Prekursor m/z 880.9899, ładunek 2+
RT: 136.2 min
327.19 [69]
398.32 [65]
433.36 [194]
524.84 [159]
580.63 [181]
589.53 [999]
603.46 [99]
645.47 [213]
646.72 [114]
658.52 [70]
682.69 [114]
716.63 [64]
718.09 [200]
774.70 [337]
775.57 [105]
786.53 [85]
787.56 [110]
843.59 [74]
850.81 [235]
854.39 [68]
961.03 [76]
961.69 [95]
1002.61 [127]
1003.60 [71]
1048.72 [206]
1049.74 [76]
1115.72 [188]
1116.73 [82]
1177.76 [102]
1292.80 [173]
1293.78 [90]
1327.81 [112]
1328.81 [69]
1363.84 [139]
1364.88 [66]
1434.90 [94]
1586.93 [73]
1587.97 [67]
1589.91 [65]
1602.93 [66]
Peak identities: 645.47 y4, 433.36 y2, 1115.72 b8, 1002.61 b7, 1327.81 b10, 787.56 b5, 1116.73 b8 isotope, 1003.60 b7 isotope, 658.52 b4, 1328.81 b10 isotope
Candidates:
1) (tmt)-SLVEESQLPDGK(tmt) as its M+1 isotope (confidence 50%)
2) (tmt)-SLVEESQ(deam)LPDGK(tmt) (confidence 15%)
Neutral mass: 1759.965 Da (M+1 peak)

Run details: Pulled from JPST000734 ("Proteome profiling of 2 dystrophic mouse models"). Sample species: Mus musculus. Conditions of this sample: strain: C57BL/6 background; material: tibialis anterior muscle; health: mixed: healthy and Duchenne muscular dystrophy models; time: 16 weeks of age; multiplexed genotypes: wild type, mdx, mdx52 (3 mice each). The digestion used trypsin. Instrument used: Q Exactive. Fragmentation used: CID. Expect fragment mass errors of up to 0.5 m/z.